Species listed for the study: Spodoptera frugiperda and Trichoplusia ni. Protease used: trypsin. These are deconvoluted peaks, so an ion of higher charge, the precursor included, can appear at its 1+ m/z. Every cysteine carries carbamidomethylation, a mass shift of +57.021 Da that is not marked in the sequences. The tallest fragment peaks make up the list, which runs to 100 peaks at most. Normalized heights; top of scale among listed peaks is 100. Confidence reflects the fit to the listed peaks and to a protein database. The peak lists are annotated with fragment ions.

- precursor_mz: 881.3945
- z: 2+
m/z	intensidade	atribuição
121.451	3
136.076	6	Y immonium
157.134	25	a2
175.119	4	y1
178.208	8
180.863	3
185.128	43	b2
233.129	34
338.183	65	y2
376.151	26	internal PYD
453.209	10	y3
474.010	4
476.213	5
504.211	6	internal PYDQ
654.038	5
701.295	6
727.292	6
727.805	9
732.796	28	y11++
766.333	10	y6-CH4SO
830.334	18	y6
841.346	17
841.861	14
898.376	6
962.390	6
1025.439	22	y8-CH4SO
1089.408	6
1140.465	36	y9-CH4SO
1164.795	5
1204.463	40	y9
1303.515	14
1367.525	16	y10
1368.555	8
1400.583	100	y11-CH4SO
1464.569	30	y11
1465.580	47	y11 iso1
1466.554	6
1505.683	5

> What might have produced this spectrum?
- ALLPYDQMTM[Oxidation]EDYR (95%)

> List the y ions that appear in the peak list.
y1, y2, y3, y6, y9, y10 and y11.

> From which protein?
ATP synthase subunit d, mitochondrial (LOC113498054, A0A7E5W0A6, Trichoplusia ni), residues 123 to 136.

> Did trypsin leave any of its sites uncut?
There are none.

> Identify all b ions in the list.
b2.